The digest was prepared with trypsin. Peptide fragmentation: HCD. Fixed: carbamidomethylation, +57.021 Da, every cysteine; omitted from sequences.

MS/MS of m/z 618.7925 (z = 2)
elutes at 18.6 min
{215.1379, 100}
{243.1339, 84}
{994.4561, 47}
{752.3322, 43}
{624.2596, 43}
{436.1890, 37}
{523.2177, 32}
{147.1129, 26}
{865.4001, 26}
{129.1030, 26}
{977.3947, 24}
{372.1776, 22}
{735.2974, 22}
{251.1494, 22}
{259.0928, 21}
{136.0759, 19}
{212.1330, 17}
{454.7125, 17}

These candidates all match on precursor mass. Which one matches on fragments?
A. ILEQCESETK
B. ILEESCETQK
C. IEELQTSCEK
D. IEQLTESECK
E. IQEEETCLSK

Final answer: C, IEELQTSCEK. The number of matched b and y ions is 1 for A, 2 for B, 9 for C, 5 for D and 1 for E.

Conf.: 0.99
Explained peaks:
ion	m/z
y1-H2O	129.10
y1	147.11
a2	215.14
b2	243.13
int. EE	259.09
b3	372.18
y3	436.19
y4	523.22
y5	624.26
y6-NH3	735.30
y6	752.33
y7	865.40
y8	994.46